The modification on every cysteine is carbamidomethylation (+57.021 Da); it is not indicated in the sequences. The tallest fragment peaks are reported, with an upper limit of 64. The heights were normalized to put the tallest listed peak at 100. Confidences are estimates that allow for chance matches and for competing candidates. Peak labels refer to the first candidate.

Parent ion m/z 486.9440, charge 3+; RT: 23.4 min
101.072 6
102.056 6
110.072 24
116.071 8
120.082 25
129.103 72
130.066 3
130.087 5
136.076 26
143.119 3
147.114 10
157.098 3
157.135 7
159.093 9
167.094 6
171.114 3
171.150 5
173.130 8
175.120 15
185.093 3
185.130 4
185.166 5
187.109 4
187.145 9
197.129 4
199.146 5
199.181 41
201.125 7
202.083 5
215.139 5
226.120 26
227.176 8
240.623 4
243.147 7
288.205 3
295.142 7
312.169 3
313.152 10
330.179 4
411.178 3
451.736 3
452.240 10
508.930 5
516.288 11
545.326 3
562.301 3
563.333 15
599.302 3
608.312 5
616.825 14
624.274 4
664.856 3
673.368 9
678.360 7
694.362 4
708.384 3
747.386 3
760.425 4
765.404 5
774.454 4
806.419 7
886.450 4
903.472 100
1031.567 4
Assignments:
- y1, 175.120
- y2, 288.205
- y4, 563.333
- y5, 678.360
- y6, 806.419
- y7, 903.472
- y7^2, 452.240
- y8, 1031.567
- y8^2, 516.288
- y10^2, 616.825
- y11^2, 673.368
- b2, 227.176
- y4-H2O, 545.326
- y7-NH3, 886.450
- y10-NH3^2, 608.312
- y11-NH3^2, 664.856
- a2, 199.181
- int. LS-CO, 173.130
- int. LS, 201.125
- int. SN, 202.083
- int. PQ, 226.120
- int. NK, 243.147
- int. SNK-H2O, 312.169
- int. SNK, 330.179
- imm Q, 101.072
- imm F, 120.082
Candidate sequences:
1) ILSNKPQDFQIR - 0.99
Modifications: none | Calculated mass: 1457.7991 Da | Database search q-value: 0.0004 | Source protein: Myoferlin (MYOF, A0A9L0RZW6) | Position in protein: 224-235 | Species: Equus caballus | Precursor neutral mass: 1457.810 Da

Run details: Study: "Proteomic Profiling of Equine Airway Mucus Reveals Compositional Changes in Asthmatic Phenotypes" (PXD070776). Origin (species): Equus caballus. Recorded for this sample: material: airway mucus from bronchoalveolar lavage fluid; extract: Alcian Blue precipitated mucus pellet, FASP tryptic digest. Proteolysis: trypsin. The mass spectrometer used was Q Exactive HF, with HCD as the fragmentation method.